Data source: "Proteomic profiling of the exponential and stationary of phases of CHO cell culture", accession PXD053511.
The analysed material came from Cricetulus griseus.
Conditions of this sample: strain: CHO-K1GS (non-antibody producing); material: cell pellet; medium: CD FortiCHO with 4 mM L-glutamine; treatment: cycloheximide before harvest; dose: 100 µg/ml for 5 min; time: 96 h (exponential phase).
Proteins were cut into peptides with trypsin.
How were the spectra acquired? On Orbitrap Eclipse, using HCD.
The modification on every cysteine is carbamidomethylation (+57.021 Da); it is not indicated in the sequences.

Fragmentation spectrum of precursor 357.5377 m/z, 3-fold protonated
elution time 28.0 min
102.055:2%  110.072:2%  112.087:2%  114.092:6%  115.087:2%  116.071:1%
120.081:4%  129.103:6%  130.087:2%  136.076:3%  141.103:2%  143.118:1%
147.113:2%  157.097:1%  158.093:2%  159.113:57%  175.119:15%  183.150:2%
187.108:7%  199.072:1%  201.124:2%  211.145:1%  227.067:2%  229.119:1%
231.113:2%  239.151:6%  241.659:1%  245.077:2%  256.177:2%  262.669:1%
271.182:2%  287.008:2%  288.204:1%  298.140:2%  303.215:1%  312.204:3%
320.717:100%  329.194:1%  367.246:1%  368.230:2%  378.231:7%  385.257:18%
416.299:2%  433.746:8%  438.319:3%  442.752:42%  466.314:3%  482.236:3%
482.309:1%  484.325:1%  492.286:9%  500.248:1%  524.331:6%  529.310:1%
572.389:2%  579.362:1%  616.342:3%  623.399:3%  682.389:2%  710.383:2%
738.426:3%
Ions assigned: y(5)(2+) = 320.717 | a(2) = 159.113 | y(7)(2+) = 442.752 | y(3) = 385.257 | y(1) = 175.119 | y(8)(2+) = 492.286 | y(7)-H2O(2+) = 433.746 | y(6)(2+) = 378.231 | b(2) = 187.108 | y(4)-NH3 = 524.331 | y(5)-NH3 = 623.399 | y(6)-NH3 = 738.426 | internal VRPL = 466.314 | y(5)-NH3(2+) = 312.204 | y(1)-NH3 = 158.093 | y(3)-NH3 = 368.230 | internal VR = 256.177 | internal ED = 245.077 | immonium E = 102.055 | immonium R-NH3 = 112.087 | y(4)(2+) = 271.182 | internal VE-CO = 201.124 | internal PL-CO = 183.150 | b(3)-H2O = 298.140 | internal ED-H2O = 227.067 | internal EDVR = 500.248 | internal PL = 211.145 | y(2) = 288.204 | y(4)-NH3(2+) = 262.669 | y(3)-H2O = 367.246 | internal VE = 229.119
Rank 1: SVEDVRPLR
How sure: 0.99
Formula: C45H79N15O15 | Theoretical neutral mass: 1069.5880 Da | Precursor mass error: +3.0 ppm | Matched intensity: 82% | Bond coverage: 8 of 8 | Stretches of unproven order: none